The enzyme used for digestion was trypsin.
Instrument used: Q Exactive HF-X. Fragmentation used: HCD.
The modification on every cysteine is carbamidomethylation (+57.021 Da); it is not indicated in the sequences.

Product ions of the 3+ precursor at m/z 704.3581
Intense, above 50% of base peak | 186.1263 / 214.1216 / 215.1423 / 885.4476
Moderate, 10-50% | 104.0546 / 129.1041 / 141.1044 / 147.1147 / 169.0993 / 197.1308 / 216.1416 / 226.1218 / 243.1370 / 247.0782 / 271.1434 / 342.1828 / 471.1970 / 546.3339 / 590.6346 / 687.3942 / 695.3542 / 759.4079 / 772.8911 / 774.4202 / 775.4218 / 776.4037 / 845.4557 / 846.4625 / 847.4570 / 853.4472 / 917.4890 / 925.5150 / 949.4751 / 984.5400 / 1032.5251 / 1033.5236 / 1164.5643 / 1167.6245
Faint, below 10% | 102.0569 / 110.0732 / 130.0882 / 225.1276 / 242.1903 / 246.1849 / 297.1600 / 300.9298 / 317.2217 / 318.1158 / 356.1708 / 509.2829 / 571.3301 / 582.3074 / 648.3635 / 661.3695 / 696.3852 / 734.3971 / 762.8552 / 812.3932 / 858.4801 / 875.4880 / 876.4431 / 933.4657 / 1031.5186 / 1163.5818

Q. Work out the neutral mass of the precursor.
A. 2110.052 Da = 3 × (m/z − 1.00728).

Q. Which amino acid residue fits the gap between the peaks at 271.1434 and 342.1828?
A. The distance between the peaks is 71.0394, which fits the residue mass of alanine (A), 71.0371.

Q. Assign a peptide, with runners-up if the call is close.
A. NVGAPQAM[Oxidation]DQVHLYSTHVK
Conf.: 99%

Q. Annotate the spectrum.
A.
| m/z | ion |
|---|---|
| 186.1263 | a2 |
| 885.4476 | y15^2 |
| 214.1216 | b2 |
| 271.1434 | b3 |
| 129.1041 | y1-H2O |
| 949.4751 | y17^2 |
| 853.4472 | y15-CH4SO^2 |
| 147.1147 | y1 |
| 342.1828 | b4 |
| 104.0546 | immonium M |
| 226.1218 | int(PQ) |
| 984.5400 | y8 |
| 772.8911 | y13^2 |
| 169.0993 | int(AP) |
| 141.1044 | int(AP-CO) |
| 246.1849 | y2 |
| 734.3971 | y6 |
| 130.0882 | y1-NH3 |
| 297.1600 | int(APQ) |
| 110.0732 | immonium H |
| 571.3301 | y5 |
| 876.4431 | y15-H2O^2 |
Probable co-eluting peptide: EIMDAANNTGAAVK [z=2] - b2 243.1370, y3 317.2217, y6 546.3339, y8 774.4202, y9 845.4557